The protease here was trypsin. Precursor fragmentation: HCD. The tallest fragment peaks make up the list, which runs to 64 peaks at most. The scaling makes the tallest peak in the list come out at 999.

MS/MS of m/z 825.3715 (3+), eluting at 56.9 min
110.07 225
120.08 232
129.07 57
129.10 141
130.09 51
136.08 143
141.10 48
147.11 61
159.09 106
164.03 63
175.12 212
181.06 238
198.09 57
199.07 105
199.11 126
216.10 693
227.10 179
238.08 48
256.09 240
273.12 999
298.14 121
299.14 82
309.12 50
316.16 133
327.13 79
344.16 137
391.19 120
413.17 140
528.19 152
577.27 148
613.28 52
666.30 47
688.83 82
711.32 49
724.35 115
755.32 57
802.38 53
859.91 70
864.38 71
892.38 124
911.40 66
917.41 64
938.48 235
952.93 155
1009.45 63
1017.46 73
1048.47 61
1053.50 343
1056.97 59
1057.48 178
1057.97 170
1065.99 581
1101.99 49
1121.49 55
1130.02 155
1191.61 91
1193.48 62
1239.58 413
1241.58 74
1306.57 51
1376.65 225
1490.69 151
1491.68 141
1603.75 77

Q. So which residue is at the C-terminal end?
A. That is arginine (R).

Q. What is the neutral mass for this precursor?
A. Evaluating 3 × (m/z − 1.00728) gives 2473.093 Da.

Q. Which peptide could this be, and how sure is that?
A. SQGAPEADDLNHWDITFWSER
How sure: 99%

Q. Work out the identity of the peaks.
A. y1 175.12; y3 391.19; y4 577.27; y5 724.35; y7 938.48; y8 1053.50; y9 1239.58; y10 1376.65; y10^2 688.83; y11 1490.69; y12 1603.75; y12^2 802.38; y13^2 859.91; y14^2 917.41; y15^2 952.93; y16^2 1017.46; y17^2 1065.99; y19^2 1130.02; b2 216.10; b3 273.12; b4 344.16; b13^2 711.32; y17-H2O^2 1056.97; y17-NH3^2 1057.48; y19-NH3^2 1121.49; b2-H2O 198.09; b2-NH3 199.07; b3-NH3 256.09; b4-NH3 327.13; a4 316.16; internal-GA 129.07; internal-PE-CO 199.11; internal-PE 227.10; internal-APE 298.14; internal-PEAD 413.17; internal-PEADD 528.19; immonium H 110.07; immonium F 120.08; immonium W 159.09

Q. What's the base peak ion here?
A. Peak at m/z 273.12, assigned b3: the first 3 residues (SQG), charge 1+.

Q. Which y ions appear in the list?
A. y1, y3, y4, y5, y7, y8, y9, y10, y11, y12, y13, y14, y15, y16, y17 and y19.

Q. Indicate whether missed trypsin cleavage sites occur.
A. None were missed.

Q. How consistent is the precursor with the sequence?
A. The expected m/z is 825.3718, making the error -0.3 ppm.